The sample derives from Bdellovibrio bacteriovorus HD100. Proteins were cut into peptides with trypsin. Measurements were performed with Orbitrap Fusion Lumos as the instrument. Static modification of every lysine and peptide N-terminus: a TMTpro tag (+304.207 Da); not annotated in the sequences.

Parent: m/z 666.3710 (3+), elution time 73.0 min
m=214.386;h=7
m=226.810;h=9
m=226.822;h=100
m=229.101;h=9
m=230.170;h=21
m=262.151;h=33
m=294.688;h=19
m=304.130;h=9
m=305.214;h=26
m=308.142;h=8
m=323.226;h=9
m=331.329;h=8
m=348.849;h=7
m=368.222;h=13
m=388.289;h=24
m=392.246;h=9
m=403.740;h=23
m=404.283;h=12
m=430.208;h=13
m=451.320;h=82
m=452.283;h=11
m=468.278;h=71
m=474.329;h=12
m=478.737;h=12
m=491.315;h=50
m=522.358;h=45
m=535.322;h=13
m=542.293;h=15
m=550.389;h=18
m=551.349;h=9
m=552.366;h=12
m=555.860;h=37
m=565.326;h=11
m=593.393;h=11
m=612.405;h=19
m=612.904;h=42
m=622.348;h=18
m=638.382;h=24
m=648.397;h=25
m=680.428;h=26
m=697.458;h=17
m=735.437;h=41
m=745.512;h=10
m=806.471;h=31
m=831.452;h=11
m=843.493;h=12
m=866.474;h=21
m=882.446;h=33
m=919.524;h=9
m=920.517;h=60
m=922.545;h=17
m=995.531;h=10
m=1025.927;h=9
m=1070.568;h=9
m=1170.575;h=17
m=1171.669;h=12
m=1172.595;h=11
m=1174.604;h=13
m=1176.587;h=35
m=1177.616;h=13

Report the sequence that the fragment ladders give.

The precursor at m/z 666.3710 with charge 3+ has a neutral mass of 1996.091 Da.

Reading from the C-terminal end, the y series starts at water plus a proton (19.018):
y1 451.320: +432.302 = K(+304.21)
y2 522.358: +71.038 = A
y3 593.393: +71.035 = A
y4 680.428: +87.035 = S
y5 843.493: +163.065 = Y
Beyond the last y ion, up to the whole peptide (MH+): 1153.61 = a gap (residues unknown)

Reading the b ions from the N-terminus, with a proton (1.007) as the start:
b1 392.246: +391.239 = S with the terminal +304.21
b2 491.315: +99.069 = V
b4 735.437: +244.122 = a gap that fits F + P, or L/I + M (order open)
b5 806.471: +71.034 = A
b6 920.517: +114.046 = N

Between the cleavages of b 920.517 and y 843.493, by the precursor mass: 234.10 = a gap that fits A + Y, or F + S, or H + P (order open)

Together the steps give SV<gap 244.122>AN<gap 234.10>YSAAK, with each open stretch written as its mass.

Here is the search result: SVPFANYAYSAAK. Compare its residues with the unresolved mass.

PF weighs 244.121, for the gap of 244.122.
YA weighs 234.100, for the gap of 234.10.
Its calculated mass is 1996.092 Da, and the precursor gives 1996.091.

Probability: 99%
Ion assignments:
305.214 → intact tag
392.246 → b1
430.208 → int PFAN
451.320 → y1
491.315 → b2
522.358 → y2
593.393 → y3
680.428 → y4
735.437 → b4
806.471 → b5
843.493 → y5
920.517 → b6
1174.604 → y8-NH3